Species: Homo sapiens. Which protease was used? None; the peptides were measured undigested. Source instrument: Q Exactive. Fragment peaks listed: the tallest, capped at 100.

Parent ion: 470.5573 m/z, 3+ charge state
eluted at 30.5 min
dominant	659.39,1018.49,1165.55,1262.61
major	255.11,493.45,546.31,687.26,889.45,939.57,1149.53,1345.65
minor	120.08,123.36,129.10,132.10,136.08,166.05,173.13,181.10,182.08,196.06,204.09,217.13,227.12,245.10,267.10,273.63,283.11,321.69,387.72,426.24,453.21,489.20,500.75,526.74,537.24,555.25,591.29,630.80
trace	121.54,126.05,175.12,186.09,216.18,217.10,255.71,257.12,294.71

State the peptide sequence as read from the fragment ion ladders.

Neutral mass 1408.650 Da (precursor m/z 470.5573, 3+).

y-ion ladder, read starting at the C-terminus, from H2O plus a proton (19.018):
y1 132.10: +113.08 = L/I
y? 659.39: +527.29 = a stretch that the mass alone does not identify
y? 889.45: +230.06 = possibly D + D
y? 1018.49: +129.04 = E
y? 1165.55: +147.06 = F
y? 1262.61: +97.06 = P
From the last y ion to the intact peptide (MH+): 147.05 = M(+15.99)

What the steps support is M[+15.9949]PFE<gap 230.06><gap 527.29>L; they leave the rest open. L = Leu or Ile.

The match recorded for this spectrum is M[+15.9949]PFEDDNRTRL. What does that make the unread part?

230.06 = DD (calculated 230.054)
527.29 = NRTR (calculated 527.293)
Its calculated mass is 1408.641 Da, and the precursor gives 1408.650.

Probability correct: 99%
Peak labels:
- immonium F, 120.08
- y1, 132.10
- b2-CH4SO, 181.10
- a2, 217.10
- b2, 245.10
- y5-NH3 2+, 321.69
- y6 2+, 387.72
- internal-PFED, 489.20
- y8-H2O 2+, 500.75
- y5, 659.39
- b6-CH4SO, 687.26
- y7, 889.45
- y8, 1018.49
- y9, 1165.55
- y10, 1262.61